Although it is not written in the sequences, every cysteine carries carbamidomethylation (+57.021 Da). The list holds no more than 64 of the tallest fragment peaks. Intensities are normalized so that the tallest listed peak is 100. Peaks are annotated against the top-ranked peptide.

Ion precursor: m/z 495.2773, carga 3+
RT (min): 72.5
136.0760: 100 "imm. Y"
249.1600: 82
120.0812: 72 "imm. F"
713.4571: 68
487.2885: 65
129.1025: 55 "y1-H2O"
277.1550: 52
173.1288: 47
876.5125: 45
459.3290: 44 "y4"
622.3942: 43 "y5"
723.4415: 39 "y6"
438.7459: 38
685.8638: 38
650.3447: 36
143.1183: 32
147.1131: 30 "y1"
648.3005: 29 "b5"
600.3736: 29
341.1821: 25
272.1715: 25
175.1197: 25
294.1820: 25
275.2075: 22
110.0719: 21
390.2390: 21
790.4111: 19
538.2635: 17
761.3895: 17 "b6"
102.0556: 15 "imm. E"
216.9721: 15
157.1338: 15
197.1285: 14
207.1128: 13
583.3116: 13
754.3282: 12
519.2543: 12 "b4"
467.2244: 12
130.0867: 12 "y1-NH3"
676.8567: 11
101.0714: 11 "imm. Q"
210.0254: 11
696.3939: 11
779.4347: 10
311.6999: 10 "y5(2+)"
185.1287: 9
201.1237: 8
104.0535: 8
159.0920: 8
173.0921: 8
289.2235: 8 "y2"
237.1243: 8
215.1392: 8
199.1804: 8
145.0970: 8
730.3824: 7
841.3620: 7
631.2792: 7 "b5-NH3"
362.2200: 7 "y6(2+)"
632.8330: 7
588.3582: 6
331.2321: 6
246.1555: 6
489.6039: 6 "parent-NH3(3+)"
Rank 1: KFQDEITYGLK[Methyl]K
Reliability: leaning
Lower-ranked matches: none in contention
Neutral mass: 1482.810 Da

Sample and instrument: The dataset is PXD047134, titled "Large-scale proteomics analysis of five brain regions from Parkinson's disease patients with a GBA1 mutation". Organism of origin: Homo sapiens. Sample details: material: brain tissue; clinical group: idiopathic Parkinson's disease. The digesting enzyme was trypsin. Setup: Q Exactive HF, HCD.